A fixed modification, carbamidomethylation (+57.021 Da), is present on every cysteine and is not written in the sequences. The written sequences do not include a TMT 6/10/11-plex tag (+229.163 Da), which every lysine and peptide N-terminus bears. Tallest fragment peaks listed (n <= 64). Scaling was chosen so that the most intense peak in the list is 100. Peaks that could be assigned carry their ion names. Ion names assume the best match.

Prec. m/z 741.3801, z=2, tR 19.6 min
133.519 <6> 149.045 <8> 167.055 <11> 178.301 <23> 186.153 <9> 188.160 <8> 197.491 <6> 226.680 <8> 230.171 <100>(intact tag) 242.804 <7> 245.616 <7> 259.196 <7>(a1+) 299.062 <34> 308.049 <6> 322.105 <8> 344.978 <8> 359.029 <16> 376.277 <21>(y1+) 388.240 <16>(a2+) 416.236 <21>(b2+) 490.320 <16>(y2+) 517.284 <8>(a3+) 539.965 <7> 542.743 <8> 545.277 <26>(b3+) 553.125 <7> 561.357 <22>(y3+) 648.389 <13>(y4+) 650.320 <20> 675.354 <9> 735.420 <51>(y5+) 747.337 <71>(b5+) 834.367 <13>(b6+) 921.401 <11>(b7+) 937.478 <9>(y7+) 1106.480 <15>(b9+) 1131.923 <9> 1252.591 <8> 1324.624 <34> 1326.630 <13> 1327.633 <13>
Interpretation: GEESN[Deamidated]SSANK
Match confidence: 99%
Calculated monoisotopic mass: 1480.7411 Da
Mass error: +3.1 ppm
Intensity explained: 59%
Bonds covered: 7 of 9
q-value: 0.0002
Observed mass: 1480.746 Da
Order taken from the database: G1-E2, S4-N5

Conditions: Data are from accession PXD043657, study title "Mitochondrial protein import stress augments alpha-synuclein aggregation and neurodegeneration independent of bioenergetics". Source species: Mus musculus. Enzymatic digestion was performed using trypsin. These spectra were measured on Orbitrap Fusion Lumos.